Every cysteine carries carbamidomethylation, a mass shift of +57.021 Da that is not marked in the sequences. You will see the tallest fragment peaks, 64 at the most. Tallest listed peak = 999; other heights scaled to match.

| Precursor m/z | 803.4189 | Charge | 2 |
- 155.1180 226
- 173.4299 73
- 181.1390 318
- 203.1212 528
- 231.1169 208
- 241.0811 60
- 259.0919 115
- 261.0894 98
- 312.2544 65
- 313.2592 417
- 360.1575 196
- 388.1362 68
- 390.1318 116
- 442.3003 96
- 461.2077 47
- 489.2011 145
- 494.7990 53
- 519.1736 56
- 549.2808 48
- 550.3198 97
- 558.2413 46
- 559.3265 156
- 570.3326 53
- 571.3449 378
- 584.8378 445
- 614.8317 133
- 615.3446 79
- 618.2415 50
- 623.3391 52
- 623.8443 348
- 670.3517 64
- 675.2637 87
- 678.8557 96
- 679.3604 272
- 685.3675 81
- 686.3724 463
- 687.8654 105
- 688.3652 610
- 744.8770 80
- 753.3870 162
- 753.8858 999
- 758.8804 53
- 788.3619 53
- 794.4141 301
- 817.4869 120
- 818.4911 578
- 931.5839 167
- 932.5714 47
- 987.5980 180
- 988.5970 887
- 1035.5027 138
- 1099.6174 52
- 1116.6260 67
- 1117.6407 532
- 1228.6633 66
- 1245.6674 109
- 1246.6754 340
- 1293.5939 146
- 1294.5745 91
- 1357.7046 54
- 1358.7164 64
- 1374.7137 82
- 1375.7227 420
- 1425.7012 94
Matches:
- VMEEEGLK[Label:2H(4)]DEEK[Label:2H(4)]R[Label:13C(6)] 99%
Chemical formula: C59[13C]6H102[2H]8N18O26S | Error: -1.9 ppm | Explained intensity: 81% | Bond coverage: 12 of 12 | Species: Homo sapiens | Neutral mass: 1604.823 Da | Residues whose order the peaks leave open: none
Fragment annotation:
181.1390: y1
203.1212: a2
231.1169: b2
241.0811: int EE-18
259.0919: int EE
261.0894: int ME
313.2592: y2
360.1575: b3
388.1362: int EEE
390.1318: int MEE
442.3003: y3
461.2077: a4
489.2011: b4
494.7990: y8^2
519.1736: int MEEE
550.3198: y9-18^2
559.3265: y9^2
571.3449: y4
614.8317: y10-18^2
618.2415: b5
623.8443: y10^2
675.2637: b6
679.3604: y11-18^2
686.3724: y5
688.3652: y11^2
744.8770: y12-18^2
753.8858: y12^2
794.4141: precursor-18^2
818.4911: y6
931.5839: y7
988.5970: y8
1035.5027: b9
1099.6174: y9-18
1117.6407: y9
1228.6633: y10-18
1246.6754: y10
1293.5939: b11
1357.7046: y11-18
1358.7164: y11-18 13C
1375.7227: y11
1425.7012: b12

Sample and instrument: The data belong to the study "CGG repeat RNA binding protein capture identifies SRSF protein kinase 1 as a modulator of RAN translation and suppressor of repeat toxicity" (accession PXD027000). The sample under study is from Homo sapiens. The study captures proteins bound to CGG repeat RNA inside cells to find regulators of repeat-associated non-AUG (RAN) translation in FXTAS. HEK293T cells were SILAC-labelled, with light cells expressing a PP7-tagged AUG-nLuc control RNA, medium cells a CGG100 repeat RNA and heavy cells a GGGGCC70 repeat RNA. Tagged RNAs were pulled down via FLAG-tagged PP7 coat protein under basal conditions or after thapsigargin-induced stress, in two independent experiments. Triplex SILAC HEK293T, PP7-tagged RNA baits captured with PCP-3xFLAG on M2 FLAG beads; on-bead DTT reduction and trypsin digestion; 50 cm PepMap C18 nano-LC, 180 min gradient; Orbitrap Fusion. Conditions of this sample: strain: HEK293T; material: cells; extract: FLAG pull-down of PP7-tagged RNA. Enzymatic digestion was performed using trypsin. MS instrument: Orbitrap Fusion | fragmentation: HCD.